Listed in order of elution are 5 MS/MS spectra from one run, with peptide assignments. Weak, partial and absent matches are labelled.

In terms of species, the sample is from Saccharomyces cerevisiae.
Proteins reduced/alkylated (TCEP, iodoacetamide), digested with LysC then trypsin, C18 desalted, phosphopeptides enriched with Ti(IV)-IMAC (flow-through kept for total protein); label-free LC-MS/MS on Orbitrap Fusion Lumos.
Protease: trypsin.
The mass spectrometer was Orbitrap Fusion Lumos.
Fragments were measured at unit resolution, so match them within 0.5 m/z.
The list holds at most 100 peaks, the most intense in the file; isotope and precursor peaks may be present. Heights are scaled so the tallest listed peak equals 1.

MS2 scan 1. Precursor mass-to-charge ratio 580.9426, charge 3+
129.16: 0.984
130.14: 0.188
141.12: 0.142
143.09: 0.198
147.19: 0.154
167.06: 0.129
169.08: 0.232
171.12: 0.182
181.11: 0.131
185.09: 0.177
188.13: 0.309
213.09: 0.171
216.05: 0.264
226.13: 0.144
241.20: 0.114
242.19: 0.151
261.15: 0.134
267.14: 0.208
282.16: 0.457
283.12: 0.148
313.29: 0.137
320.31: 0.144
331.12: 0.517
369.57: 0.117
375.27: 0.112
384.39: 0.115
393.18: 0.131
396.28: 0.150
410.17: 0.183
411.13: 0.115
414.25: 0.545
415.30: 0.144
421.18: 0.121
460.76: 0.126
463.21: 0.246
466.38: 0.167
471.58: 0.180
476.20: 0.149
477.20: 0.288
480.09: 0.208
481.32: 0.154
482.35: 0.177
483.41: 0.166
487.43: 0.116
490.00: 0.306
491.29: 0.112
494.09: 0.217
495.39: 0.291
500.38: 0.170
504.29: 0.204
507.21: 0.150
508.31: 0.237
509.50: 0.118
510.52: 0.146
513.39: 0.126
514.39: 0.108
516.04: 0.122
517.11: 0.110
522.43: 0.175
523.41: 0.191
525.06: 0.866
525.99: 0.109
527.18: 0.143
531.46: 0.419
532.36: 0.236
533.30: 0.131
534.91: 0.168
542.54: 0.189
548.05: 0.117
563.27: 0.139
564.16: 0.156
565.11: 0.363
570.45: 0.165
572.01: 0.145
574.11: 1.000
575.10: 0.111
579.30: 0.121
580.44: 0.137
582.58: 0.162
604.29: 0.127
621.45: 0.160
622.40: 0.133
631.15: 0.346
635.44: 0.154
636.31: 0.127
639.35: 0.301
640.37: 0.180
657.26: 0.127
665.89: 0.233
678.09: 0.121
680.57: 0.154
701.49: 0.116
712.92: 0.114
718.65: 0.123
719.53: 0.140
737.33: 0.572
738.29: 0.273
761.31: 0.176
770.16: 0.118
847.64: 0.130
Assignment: NTS[Phospho]PDPALKPKTPS[Phospho]K
Probability: 40%
Could also be: NTS[Phospho]PDPALKPKT[Phospho]PSK 30%; NT[Phospho]SPDPALKPKTPS[Phospho]K 10%; NT[Phospho]SPDPALKPKT[Phospho]PSK 10%
Organism: Saccharomyces cerevisiae
Neutral mass: 1739.806 Da
Peak identities under the best match:
ion	m/z
y1-H2O	129.16
y1	147.19
a2	188.13
b2 or y2-H3PO4	216.05
y4-H3PO4	414.25
y4-H3PO4+i	415.30
b4	480.09
y8^2	490.00
y9^2 or y10-H3PO4^2	525.06
y10^2	574.11
y11^2 or y12-H3PO4^2	631.15
y6-H3PO4	639.35
y6	737.33
y6+i	738.29

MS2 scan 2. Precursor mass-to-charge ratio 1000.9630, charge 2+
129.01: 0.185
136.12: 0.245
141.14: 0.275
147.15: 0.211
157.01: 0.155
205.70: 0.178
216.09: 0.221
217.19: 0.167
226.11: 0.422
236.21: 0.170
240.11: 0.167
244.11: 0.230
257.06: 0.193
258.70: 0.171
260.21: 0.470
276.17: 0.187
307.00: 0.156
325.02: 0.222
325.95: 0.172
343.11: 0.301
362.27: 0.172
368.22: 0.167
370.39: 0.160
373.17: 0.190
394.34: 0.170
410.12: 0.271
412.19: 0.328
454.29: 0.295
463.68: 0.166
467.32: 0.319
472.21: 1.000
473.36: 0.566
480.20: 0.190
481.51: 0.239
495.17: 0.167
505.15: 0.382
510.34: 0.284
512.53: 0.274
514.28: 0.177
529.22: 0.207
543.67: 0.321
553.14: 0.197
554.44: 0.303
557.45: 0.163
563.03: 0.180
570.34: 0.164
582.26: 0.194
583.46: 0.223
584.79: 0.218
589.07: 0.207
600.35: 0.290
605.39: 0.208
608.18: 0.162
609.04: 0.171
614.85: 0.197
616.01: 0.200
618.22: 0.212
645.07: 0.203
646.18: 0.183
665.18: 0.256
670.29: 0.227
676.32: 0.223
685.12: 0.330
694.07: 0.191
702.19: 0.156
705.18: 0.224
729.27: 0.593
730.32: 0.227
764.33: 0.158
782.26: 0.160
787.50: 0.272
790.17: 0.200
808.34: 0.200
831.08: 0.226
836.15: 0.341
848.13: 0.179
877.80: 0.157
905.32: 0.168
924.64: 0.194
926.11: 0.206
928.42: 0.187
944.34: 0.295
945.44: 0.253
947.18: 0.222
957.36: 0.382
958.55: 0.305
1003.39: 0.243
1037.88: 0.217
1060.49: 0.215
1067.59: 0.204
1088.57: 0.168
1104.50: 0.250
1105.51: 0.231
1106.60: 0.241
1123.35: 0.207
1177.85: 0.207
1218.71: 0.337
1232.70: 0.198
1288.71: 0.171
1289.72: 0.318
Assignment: S[Phospho]SSVSNAALC[Carbamidomethyl]NTEKPDLK
Probability: 35%
Could also be: SSSVS[Phospho]NAALC[Carbamidomethyl]NTEKPDLK 30%; SS[Phospho]SVSNAALC[Carbamidomethyl]NTEKPDLK 15%; SSS[Phospho]VSNAALC[Carbamidomethyl]NTEKPDLK 15%
Organism: Saccharomyces cerevisiae
Neutral mass: 1999.911 Da
Peak identities under the best match:
ion	m/z
y1-H2O	129.01
y1	147.15
b2-H3PO4	157.01
b3-H3PO4	244.11
y2	260.21
b4-H3PO4	343.11
y4	472.21
y5-H2O	582.26
y5	600.35
a7	685.12
y6	729.27
y6+i	730.32
y8	944.34
y9	1104.50
y11	1288.71

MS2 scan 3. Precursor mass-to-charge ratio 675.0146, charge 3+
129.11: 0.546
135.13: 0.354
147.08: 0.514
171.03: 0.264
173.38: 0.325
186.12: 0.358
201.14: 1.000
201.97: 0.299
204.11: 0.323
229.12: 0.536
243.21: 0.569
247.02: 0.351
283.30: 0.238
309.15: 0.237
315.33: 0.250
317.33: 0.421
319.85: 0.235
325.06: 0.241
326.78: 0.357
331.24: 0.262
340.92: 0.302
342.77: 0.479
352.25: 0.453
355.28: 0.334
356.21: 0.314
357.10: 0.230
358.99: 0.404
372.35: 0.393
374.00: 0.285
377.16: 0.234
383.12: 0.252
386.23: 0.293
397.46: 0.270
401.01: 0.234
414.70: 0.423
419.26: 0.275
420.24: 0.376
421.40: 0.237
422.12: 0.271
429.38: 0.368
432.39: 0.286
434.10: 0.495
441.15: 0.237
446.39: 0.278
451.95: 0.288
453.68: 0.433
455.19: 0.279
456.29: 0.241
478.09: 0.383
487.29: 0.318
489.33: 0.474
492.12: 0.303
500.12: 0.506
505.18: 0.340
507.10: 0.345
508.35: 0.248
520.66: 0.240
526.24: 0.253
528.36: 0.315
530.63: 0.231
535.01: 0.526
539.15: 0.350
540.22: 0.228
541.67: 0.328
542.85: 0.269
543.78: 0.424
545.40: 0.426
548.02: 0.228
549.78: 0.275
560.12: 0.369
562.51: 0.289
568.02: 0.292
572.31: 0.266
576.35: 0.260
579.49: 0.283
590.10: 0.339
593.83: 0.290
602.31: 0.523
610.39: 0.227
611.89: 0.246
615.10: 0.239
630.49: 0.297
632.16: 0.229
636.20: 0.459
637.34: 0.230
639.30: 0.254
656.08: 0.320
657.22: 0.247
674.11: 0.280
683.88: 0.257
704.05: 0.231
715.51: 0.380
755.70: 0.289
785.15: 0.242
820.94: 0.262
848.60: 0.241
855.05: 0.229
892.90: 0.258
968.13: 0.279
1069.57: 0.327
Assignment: DLVGGKST[Phospho]VQNEILGDLGK
Probability: 65%
Could also be: DLVGGKS[Phospho]TVQNEILGDLGK 30%
Organism: Saccharomyces cerevisiae
Neutral mass: 2022.022 Da
Peak identities under the best match:
ion	m/z
y1-H2O	129.11
y1	147.08
y2-H2O	186.12
a2	201.14
y2	204.11
b2	229.12
y3	317.33
y4	432.39
y5	489.33
y10^2	543.78
y6	602.31
b7-H2O	639.30
y12^2	683.88
y7	715.51
y16^2	848.60

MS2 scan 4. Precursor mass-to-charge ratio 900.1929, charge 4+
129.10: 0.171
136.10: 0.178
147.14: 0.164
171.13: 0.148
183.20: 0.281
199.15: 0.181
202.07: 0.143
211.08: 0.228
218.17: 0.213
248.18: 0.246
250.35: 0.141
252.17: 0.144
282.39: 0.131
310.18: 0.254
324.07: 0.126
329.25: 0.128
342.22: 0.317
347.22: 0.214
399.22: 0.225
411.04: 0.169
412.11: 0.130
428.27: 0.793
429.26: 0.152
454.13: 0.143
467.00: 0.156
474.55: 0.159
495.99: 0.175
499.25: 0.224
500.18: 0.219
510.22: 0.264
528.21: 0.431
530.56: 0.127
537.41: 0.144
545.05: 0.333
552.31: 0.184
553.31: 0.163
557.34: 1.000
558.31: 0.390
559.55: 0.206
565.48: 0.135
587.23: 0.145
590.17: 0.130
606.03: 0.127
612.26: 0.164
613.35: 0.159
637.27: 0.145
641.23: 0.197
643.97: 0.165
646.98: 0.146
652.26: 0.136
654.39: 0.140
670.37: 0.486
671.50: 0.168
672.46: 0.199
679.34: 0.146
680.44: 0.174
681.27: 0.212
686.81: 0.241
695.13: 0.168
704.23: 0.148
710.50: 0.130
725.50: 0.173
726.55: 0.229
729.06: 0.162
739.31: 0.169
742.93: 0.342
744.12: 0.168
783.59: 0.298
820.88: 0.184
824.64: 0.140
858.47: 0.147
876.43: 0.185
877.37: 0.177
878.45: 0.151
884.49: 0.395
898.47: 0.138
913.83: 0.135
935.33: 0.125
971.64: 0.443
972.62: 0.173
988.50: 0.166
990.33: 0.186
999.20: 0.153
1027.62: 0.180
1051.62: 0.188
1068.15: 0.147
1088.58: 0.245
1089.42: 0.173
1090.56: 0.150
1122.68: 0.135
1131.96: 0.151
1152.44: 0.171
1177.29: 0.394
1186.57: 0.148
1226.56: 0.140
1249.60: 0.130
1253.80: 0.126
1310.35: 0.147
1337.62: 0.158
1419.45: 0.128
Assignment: TSHKMS[Phospho]PTS[Phospho]SIIGIPEDGELSGNQSTILPIVTK
Probability: 15%
Could also be: TSHKMS[Phospho]PT[Phospho]SSIIGIPEDGELSGNQSTILPIVTK 15%; TSHKMS[Phospho]PTSS[Phospho]IIGIPEDGELSGNQSTILPIVTK 10%; T[Phospho]SHKMS[Phospho]PTSSIIGIPEDGELSGNQSTILPIVTK 10%; none of these 50%
Neutral mass: 3596.742 Da
Peak identities under the best match:
ion	m/z
y1-H2O	129.10
y1	147.14
y2	248.18
y3-H2O	329.25
y3	347.22
b9-H3PO4^2	510.22
y5	557.34
y5+i	558.31
b6-H3PO4	654.39
y6	670.37
y6+i	671.50
y13^2	679.34
y7	783.59
y8	884.49
b16^2	913.83
y9	971.64
y9+i	972.62

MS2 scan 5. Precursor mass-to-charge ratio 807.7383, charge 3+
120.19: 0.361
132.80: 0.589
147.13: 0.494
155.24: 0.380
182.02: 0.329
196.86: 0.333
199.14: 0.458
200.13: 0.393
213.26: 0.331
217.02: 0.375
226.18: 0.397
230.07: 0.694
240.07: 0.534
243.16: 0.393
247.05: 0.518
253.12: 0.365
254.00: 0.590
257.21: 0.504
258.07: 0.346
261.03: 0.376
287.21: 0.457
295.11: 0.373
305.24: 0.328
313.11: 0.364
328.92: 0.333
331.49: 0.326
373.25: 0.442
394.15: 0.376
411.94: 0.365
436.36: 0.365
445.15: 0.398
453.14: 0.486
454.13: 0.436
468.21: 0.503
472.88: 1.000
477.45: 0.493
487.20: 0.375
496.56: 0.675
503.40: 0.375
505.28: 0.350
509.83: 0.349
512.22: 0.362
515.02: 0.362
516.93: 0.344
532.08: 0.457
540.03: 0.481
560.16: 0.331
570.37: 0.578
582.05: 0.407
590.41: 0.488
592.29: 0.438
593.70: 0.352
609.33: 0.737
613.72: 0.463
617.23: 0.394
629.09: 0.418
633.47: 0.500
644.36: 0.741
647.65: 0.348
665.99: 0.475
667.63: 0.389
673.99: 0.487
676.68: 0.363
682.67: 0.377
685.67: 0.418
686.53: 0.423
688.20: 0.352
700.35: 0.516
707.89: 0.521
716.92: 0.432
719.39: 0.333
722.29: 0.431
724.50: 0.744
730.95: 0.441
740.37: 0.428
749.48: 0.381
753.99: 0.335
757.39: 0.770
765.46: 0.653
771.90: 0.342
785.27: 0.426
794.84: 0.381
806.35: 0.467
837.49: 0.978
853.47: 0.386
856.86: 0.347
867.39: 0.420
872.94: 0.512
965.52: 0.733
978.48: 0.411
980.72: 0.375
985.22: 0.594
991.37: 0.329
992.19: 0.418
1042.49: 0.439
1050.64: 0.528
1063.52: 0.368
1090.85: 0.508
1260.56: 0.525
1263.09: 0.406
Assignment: ARTSLDLPGVTNAAS[Phospho]LIGTQQNN
Probability: 25%
Could also be: ARTSLDLPGVT[Phospho]NAASLIGTQQNN 25%; ARTSLDLPGVTNAASLIGT[Phospho]QQNN 20%; ARTS[Phospho]LDLPGVTNAASLIGTQQNN 15%; none of these 15%
Organism: Saccharomyces cerevisiae
Neutral mass: 2420.193 Da
Peak identities under the best match:
ion	m/z
y2	247.05
b6	644.36
b7	757.39